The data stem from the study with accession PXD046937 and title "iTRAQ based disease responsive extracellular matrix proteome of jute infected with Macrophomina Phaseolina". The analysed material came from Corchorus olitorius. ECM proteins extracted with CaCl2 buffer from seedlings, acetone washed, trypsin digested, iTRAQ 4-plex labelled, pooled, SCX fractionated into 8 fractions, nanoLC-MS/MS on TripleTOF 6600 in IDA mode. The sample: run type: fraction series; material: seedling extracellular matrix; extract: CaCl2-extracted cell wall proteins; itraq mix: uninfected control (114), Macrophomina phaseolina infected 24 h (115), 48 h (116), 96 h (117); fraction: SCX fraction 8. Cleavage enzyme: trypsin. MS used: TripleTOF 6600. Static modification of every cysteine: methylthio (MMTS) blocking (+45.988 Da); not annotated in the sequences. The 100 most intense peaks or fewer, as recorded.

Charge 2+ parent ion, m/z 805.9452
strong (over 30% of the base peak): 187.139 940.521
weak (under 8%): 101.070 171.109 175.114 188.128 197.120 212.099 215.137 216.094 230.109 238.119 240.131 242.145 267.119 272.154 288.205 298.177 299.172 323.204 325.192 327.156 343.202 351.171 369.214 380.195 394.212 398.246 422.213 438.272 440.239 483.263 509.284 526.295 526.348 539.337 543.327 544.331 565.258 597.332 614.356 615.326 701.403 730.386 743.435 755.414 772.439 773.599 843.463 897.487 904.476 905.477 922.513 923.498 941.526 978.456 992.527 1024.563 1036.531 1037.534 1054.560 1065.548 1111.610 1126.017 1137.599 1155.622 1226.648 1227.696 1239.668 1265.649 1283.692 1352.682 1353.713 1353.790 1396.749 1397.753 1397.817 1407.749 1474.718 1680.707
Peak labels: 175.114 -> y_1 +R; 288.205 -> y_2 +I; 543.327 -> y_5 +PGT; 614.356 -> y_6 +A; 701.403 -> y_7 +S; 772.439 -> y_8 +A; 843.463 -> y_9 +A; 940.521 -> y_10 +P; 1054.560 -> y_11 +N; 1155.622 -> y_12 +T; 1226.648 -> y_13 +A; 1283.692 -> y_14 +G; 1396.749 -> y_15 +I; 755.414 -> y_16++ +I; 215.137 -> b_2 +TI; 526.295 -> y_5-NH3; 597.332 -> y_6-NH3; 922.513 -> y_10-H2O; 923.498 -> y_10-NH3; 1036.531 -> y_11-H2O; 1037.534 -> y_11-NH3; 1137.599 -> y_12-H2O; 1265.649 -> y_14-H2O; 438.272 -> b_5-H2O; 539.337 -> b_6-H2O; 187.139 -> a_2; 171.109 -> int IG; 212.099 -> int NP; 216.094 -> int TN; 230.109 -> int GAT; 240.131 -> int PAA; 242.145 -> int IGA; 343.202 -> int IGAT; 369.214 -> int PGTI; 544.331 -> y_5 13C; 941.526 -> y_10 13C; 1397.753 -> y_15 13C
Interpretation: TIIGATNPAASAPGTIR (0.99)
Modifications: none
Chemical formula: C69H119N21O23
Intensity explained: 90%
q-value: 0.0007
Residues the ladder does not order: P13-T15